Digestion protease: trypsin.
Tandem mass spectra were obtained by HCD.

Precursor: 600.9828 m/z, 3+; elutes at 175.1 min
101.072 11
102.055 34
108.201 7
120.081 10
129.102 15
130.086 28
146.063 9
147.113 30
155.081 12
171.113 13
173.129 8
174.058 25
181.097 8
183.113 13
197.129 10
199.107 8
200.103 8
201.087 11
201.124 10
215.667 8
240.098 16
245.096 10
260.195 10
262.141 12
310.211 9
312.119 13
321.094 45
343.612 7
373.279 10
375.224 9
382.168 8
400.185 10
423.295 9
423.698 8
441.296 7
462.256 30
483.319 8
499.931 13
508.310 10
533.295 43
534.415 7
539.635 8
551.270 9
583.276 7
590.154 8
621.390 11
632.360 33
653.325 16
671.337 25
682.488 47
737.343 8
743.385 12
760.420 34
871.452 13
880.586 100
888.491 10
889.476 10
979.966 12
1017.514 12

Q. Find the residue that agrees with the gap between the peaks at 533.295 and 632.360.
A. The residue mass of valine (V) is 99.068, which matches the gap of 99.065.

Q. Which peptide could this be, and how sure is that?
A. QAEAVTALEQQVASLDK [almost certain, 99%]

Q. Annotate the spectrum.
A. 147.113 y1, 262.141 y2, 375.224 y3, 462.256 y4, 533.295 y5, 632.360 y6, 760.420 y7, 1017.514 y9, 200.103 b2, 400.185 b4, 671.337 b7, 129.102 y1-H2O, 130.086 y1-NH3, 871.452 y8-NH3, 312.119 b3-NH3, 382.168 b4-H2O, 583.276 b6-NH3, 653.325 b7-H2O, 101.072 a1, 102.055 imm E

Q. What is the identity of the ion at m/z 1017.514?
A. At m/z 1017.514 the ion is y9, which denotes the last 9 residues (EQQVASLDK), charge 1+.

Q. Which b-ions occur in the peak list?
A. b2, b4 and b7.